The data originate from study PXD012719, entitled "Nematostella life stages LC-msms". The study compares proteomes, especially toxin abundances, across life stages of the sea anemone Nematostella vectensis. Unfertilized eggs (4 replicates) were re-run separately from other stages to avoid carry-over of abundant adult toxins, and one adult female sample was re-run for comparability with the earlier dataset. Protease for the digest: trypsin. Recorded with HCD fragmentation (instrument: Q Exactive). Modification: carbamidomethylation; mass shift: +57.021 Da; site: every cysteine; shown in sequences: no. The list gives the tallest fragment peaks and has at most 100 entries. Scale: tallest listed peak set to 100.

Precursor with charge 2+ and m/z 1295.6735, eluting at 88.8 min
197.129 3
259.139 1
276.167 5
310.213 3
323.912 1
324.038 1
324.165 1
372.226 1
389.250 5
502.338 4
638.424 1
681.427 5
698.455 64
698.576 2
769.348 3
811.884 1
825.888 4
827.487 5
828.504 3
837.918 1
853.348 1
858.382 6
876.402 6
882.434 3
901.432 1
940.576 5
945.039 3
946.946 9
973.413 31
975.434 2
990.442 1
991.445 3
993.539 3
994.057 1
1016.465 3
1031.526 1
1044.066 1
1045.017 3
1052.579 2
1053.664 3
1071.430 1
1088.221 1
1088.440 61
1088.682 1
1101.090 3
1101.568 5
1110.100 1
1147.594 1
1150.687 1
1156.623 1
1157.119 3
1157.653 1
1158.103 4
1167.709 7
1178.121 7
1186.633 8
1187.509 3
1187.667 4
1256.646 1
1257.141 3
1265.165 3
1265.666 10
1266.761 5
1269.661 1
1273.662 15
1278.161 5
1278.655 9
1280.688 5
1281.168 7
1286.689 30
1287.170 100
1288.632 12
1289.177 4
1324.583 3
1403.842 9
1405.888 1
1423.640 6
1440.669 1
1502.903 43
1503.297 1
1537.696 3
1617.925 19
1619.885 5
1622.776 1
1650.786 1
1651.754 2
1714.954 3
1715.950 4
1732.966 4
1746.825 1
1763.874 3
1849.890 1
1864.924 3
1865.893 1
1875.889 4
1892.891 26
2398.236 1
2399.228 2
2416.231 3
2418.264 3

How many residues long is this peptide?
The peptide has 23 residues.

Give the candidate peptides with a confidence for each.
SMPGNTNRDDVHVNILEPVIITR
Posterior probability: 99%

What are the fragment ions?
197.13 int PV
259.14 y_2-NH3
276.17 y_2
310.21 int PVI
372.23 y_3-NH3
389.25 y_3
502.34 y_4
681.43 y_6-NH3
698.46 y_6
769.35 b_14^2
825.89 b_15^2
827.49 y_7
858.38 b_8
882.43 b_16^2
940.58 y_8
945.04 y_16^2
946.95 b_17^2
973.41 b_9
993.54 y_17-NH3^2
1044.07 y_18-NH3^2
1045.02 b_19^2
1052.58 y_18^2
1053.66 y_9
1071.43 b_10-NH3
1088.44 b_10
1101.09 y_19-NH3^2
1101.57 b_20^2
1150.69 y_10-NH3
1158.10 b_21^2
1167.71 y_10
1178.12 y_21-NH3^2
1186.63 y_21^2
1187.51 b_11
1266.76 y_11
1286.69 precursor-H2O^2
1287.17 precursor-NH3^2
1324.58 b_12
1403.84 y_12
1423.64 b_13
1502.90 y_13
1537.70 b_14
1617.93 y_14
1622.78 a_15
1650.79 b_15
1714.95 y_15-H2O
1715.95 y_15-NH3
1732.97 y_15
1746.83 b_16-NH3
1763.87 b_16
1875.89 b_17-NH3
1892.89 b_17
2398.24 b_22-H2O
2399.23 b_22-NH3
2416.23 b_22

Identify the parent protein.
Uncharacterized protein (NEMVEDRAFT_v1g247592, A7SV43), residues 279 to 301.

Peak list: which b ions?
b8, b9, b10, b11, b12, b13, b14, b15, b16, b17, b19, b20, b21 and b22.

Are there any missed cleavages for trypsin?
1, C-terminal to R8.